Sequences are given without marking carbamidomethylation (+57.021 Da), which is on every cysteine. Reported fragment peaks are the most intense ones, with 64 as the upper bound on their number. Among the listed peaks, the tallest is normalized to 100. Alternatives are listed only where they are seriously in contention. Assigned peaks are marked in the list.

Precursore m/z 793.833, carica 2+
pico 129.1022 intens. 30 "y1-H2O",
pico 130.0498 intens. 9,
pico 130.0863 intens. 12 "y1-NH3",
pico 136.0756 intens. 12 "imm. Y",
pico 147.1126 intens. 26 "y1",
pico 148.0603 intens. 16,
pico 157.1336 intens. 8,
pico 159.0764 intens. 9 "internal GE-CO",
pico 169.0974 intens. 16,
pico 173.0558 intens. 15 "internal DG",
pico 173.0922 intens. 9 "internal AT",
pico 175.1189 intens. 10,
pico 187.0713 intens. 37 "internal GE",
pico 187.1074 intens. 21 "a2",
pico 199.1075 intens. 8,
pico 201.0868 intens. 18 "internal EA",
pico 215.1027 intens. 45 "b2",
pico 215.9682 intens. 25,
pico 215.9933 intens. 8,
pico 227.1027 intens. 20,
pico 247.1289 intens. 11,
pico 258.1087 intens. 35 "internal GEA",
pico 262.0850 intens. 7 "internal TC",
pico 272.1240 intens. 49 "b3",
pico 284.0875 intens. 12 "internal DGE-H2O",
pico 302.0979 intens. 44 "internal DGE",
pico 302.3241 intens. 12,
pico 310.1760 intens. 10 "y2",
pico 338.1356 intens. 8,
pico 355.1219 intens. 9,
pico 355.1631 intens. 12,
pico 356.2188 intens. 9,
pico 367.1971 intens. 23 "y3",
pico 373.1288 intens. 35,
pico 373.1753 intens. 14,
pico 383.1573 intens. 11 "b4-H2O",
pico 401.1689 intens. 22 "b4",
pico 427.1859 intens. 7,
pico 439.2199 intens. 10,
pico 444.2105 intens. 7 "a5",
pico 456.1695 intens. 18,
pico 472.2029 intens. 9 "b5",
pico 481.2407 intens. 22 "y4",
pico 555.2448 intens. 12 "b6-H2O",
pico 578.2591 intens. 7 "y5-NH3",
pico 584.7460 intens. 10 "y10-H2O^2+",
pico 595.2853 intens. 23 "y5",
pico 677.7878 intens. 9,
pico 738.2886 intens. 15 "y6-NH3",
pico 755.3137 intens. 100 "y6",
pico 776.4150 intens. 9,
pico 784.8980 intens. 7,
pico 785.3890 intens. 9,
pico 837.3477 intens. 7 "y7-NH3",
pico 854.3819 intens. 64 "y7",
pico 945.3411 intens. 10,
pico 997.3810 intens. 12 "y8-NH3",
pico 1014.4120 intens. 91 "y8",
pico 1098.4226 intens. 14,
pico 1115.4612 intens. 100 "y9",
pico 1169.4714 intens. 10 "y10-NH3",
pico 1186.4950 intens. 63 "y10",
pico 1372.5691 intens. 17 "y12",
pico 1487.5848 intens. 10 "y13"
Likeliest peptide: VDGEATCVCNNGYK
Conf.: confident
Next best: none
Mods: only the fixed ones
Calculated monoisotopic mass: 1585.6501 Da
Matched intensity: 76%
Backbone bonds with an ion: 13 of 13
Protein: High cysteine membrane protein Group 2/ EGF family protein (QR46_4602, A0A132NNR9)
Taxon: Giardia duodenalis
Observed mass: 1585.651 Da
Stretches of unproven order: none

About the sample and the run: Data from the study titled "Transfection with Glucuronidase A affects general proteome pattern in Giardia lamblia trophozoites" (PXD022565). The specimen is from Giardia duodenalis assemblage B. Sample conditions: strain: WBC6; material: trophozoites; genotype: wild type (untransfected); medium: modified TYI-S-33. Protease: trypsin. Recorded with HCD fragmentation (instrument: Q Exactive HF).